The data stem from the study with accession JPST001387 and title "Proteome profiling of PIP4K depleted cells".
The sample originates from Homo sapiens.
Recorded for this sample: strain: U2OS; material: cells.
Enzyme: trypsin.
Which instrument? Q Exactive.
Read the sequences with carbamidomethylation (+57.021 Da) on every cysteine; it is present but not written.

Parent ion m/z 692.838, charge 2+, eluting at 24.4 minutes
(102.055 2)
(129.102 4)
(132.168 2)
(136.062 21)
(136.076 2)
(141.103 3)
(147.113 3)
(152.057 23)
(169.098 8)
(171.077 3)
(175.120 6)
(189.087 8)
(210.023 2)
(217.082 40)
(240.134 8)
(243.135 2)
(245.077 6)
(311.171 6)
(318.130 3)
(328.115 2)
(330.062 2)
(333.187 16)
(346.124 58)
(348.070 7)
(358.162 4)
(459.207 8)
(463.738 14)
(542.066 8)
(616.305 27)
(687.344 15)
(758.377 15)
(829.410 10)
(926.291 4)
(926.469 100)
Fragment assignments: -
Proposed sequence: none found